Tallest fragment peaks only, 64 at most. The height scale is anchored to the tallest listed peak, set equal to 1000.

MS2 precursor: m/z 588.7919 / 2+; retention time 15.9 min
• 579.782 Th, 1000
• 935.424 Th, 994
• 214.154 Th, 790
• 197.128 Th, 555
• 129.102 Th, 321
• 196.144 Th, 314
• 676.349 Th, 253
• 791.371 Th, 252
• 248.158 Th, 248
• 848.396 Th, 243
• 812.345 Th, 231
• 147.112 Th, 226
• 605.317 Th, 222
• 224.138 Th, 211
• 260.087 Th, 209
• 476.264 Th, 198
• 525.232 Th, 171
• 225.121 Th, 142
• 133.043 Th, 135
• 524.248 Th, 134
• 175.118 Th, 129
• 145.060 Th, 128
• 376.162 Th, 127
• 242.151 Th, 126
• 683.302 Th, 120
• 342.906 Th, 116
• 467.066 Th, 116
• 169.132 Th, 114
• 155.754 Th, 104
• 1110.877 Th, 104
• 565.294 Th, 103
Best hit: QISGDAEEVTK, probability 99%
Molecular formula: C48H81N13O21
Calculated monoisotopic mass: 1175.5670 Da
Source protein: tRNA pseudouridine(55) synthase (CELE_Y48C3A.20, Q9U287)
Species: Caenorhabditis elegans
Assigned peaks: 579.78 precursor-H2O++, 935.42 y9, 214.15 a2, 129.10 y1-H2O, 676.35 y6, 791.37 y7, 248.16 y2, 848.40 y8, 812.35 b8-H2O, 147.11 y1, 605.32 y5, 224.14 b2-H2O, 260.09 internal SGD, 476.26 y4, 225.12 b2-NH3, 145.06 internal SG, 242.15 b2, 683.30 b7-H2O

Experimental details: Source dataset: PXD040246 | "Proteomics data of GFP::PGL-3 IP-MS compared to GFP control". Material from Caenorhabditis elegans was analysed. Immunoprecipitation-mass spectrometry was used to identify protein components of PGL granules in heat-stressed Caenorhabditis elegans embryos. GFP::PGL-3 was pulled down with GFP-Trap beads from extracts of embryos grown at 26 °C and compared with a GFP-only control pull-down. Experimental condition: material: embryos; treatment: heat stress (26 °C); extract: GFP-Trap immunoprecipitation. Proteins were subjected to digestion with trypsin. How were the spectra acquired? On Orbitrap Exploris 480, using HCD.